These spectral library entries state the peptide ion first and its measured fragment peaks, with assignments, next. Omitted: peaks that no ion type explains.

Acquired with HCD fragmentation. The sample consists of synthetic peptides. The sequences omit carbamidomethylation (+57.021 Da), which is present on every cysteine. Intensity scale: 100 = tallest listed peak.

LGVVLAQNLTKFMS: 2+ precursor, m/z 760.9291
120.081	16 imm(F)
230.150	5 int. TK
237.090	25 y2
270.181	9 b3
279.116	9 int. FM
341.256	6 a4
369.249	14 b4
384.159	14 y3
482.334	12 b5
512.254	11 y4
553.373	9 b6
560.349	6 b11-H2O++
560.845	7 b11-NH3++
569.353	100 b11++
613.300	10 y5
633.885	5 b12-H2O++
634.379	6 b12-NH3++
642.887	70 b12++
681.430	7 b7
708.408	22 b13++
751.923	26 parent-H2O++
840.429	6 y7
908.557	10 b9
968.487	7 y8
1009.604	23 b10
1039.525	13 y9
1137.700	25 b11
1152.610	9 y10
1284.768	28 b12
Confidence in the match: 99%

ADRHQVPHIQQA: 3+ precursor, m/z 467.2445
200.103	3 y2-H2O
201.087	3 y2-NH3
218.114	3 y2
304.649	4 b5++
329.145	1 y3-NH3
354.183	8 b6++
452.241	1 y8-NH3++
461.244	3 parent-H2O+++
461.569	100 parent-NH3+++
471.239	8 b8++
480.231	2 b4
527.781	6 b9++
591.811	25 b10++
655.840	15 b11++
664.845	1 y11++
676.341	2 y6-NH3
693.369	3 y6
707.358	2 b6
Confidence in the match: 99%